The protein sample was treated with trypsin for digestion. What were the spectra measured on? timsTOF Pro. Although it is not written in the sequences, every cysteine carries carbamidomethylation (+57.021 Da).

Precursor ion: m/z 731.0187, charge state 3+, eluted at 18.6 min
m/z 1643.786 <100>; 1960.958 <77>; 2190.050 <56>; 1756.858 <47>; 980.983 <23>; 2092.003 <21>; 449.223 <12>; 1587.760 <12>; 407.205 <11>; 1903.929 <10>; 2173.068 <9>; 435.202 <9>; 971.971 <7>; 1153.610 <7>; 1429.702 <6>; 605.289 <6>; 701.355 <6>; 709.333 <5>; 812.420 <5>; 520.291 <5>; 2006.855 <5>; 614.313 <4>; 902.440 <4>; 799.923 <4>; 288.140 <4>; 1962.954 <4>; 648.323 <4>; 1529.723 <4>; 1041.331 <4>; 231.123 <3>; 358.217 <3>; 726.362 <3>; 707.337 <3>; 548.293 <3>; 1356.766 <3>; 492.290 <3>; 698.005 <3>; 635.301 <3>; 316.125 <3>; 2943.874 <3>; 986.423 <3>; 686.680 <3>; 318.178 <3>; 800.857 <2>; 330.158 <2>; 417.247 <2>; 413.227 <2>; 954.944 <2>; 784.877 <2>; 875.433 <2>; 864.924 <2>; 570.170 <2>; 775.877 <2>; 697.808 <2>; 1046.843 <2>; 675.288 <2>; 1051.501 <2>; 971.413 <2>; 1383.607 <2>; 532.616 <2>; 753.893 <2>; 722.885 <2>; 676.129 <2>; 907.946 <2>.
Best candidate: VMGFIGGTSDRPAPISDKEVD
Probability correct: 85%
Other possibilities: something else (prob. 15%)
Modifications: none; Chemical formula: C94H151N25O33S; Calculated mass: 2190.0627 Da; Bonds covered: 8 of 20; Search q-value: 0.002; Peptide ends: one end was not made by the enzyme; Residues whose order the peaks leave open: T8-A13, P14-S16, D17-D21
Ion assignments:
mz,ion
288.14,b3
318.18,internal GFI
435.20,b4
449.22,internal MGFI
520.29,a5
548.29,b5
605.29,y5
675.29,y6-17
698.01,y20^3
784.88,y15-18^2
902.44,y8
971.97,y19-18^2
980.98,y19^2
1529.72,y14
1643.79,y16
1756.86,y17
1903.93,y18
1960.96,y19
2092.00,y20